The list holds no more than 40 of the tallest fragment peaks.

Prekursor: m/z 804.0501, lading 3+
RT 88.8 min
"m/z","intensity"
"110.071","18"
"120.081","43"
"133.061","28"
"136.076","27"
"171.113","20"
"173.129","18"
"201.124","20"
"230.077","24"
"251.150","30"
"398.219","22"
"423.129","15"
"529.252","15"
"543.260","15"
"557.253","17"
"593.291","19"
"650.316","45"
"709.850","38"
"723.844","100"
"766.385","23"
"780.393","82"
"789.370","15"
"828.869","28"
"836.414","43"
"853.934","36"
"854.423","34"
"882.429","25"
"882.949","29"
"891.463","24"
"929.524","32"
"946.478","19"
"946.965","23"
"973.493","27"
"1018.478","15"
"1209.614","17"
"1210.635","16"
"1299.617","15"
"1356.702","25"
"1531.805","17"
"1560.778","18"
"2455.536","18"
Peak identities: y1 (133.061); b6 (557.253); b9 (973.493); b11^2+ (593.291); b12 (1299.617); b12^2+ (650.316); b13^2+ (723.844); b14^2+ (780.393); b15^2+ (853.934); b16^2+ (882.429); b17^2+ (946.478); b19^2+ (1018.478); y2-NH3 (230.077); a6 (529.252); internal HL (251.150); internal HLF (398.219); imm H (110.071); imm F (120.081)
What it could be: {"SGAFGHLFRPDNFIFGQSGAGNN": 0.99}
PTMs: none; Monoisotopic mass: 2409.1250 Da; Protein: Tubulin beta-3 chain (Tubb3, Q4QRB4); Location: 78-100; Peptide ends: one end was not made by the enzyme

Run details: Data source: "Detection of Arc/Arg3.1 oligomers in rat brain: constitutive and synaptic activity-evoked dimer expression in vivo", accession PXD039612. The sample comes from Rattus norvegicus. The digest was prepared with trypsin. How were the spectra acquired? On Orbitrap Exploris 480, using HCD.